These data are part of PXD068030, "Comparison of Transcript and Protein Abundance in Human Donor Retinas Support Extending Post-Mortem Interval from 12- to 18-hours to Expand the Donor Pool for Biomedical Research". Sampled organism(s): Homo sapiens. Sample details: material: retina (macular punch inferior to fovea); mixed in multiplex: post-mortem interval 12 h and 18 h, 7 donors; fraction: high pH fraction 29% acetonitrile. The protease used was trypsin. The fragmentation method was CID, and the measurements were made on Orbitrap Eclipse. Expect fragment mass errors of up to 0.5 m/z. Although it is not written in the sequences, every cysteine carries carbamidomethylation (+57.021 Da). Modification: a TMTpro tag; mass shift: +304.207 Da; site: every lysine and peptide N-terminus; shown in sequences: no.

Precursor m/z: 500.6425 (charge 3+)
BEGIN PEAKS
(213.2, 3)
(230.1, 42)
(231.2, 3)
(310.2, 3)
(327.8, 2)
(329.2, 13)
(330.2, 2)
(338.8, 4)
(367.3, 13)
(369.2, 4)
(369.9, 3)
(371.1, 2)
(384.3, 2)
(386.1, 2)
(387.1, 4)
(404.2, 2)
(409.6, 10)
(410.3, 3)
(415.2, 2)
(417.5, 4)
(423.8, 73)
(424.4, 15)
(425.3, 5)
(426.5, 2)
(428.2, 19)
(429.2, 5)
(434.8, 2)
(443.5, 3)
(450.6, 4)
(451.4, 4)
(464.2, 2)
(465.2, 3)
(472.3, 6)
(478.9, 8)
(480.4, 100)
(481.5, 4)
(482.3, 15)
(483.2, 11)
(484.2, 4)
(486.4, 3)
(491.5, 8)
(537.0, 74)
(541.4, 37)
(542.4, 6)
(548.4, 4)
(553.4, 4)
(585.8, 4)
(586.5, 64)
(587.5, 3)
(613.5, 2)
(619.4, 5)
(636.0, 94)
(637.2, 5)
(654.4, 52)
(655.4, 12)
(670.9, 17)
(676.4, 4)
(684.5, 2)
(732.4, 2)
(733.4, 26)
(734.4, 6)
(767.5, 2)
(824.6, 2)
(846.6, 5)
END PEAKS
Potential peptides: {"SGVAGGILLVVPN": "secure, 99%"}
Elemental formula: C62[13C]7H119N15[15N]2O19 | Monoisotopic mass: 1498.9044 Da | Precursor error: +0.9 ppm | Share of listed intensity explained: 78% | Cleavages seen: 10 of 12 | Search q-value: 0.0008 | Protein match: Glutaminase kidney isoform, mitochondrial (GLS, O94925) | Position in protein: 482-494 | Species: Homo sapiens | Residues the ladder does not order: S1-V3
Peak assignments: 480.4 b8++, 636.0 b11++, 537.0 b9++, 423.8 b7++, 586.5 b10++, 654.4 y6+, 230.1 y2+, 541.4 y5+, 733.4 b6+, 428.2 y4+, 329.2 y3+, 367.3 b6++, 655.4 y6+ isotope, 542.4 y5+ isotope, 734.4 b6+ isotope, 619.4 b4+, 846.6 b7+, 429.2 y4+ isotope, 548.4 b3+, 676.4 b5+, 410.3 y4-H2O+, 684.5 b12++, 767.5 y7+, 824.6 y8+